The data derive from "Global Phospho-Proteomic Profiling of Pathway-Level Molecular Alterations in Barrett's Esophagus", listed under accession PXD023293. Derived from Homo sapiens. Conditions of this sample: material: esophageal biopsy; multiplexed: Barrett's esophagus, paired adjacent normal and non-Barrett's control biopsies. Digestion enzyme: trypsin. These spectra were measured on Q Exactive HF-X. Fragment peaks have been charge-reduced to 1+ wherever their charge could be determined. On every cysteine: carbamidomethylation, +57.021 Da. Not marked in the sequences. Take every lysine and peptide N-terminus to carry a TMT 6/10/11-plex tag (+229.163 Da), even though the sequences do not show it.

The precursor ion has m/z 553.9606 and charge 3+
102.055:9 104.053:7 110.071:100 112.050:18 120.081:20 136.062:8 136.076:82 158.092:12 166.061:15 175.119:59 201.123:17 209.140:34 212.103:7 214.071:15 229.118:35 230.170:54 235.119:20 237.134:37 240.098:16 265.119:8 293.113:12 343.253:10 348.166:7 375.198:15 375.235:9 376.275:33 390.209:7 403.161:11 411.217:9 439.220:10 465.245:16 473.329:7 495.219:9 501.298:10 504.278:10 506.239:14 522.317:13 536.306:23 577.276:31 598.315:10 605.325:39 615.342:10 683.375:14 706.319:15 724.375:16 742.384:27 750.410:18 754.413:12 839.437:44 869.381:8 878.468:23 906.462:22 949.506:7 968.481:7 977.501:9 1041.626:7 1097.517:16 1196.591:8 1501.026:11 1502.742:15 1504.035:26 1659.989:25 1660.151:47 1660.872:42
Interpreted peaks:
  376.28 y1 +K
  536.31 y2 +C
  683.38 y3 +F
  754.41 y4 +A
  501.30 b2 +RD
  615.34 b3 +N
  906.46 b5 +YQ
  977.50 b6 +A
  598.32 b3-NH3
  878.47 a5
  949.51 a6
  120.08 immonium F
  136.08 immonium Y
  230.17 intact tag
Best hit: RDNYQAFCK 90%
Mods: only the fixed ones
Molecular formula: C67[13C]8H116N18[15N]2O20S
Precursor error: -0.3 ppm
Cleavages seen: 6 of 8
Protein's organism: Homo sapiens
Neutral mass: 1658.860 Da
Order not fixed by the main ion series: R1-D2, Y4-Q5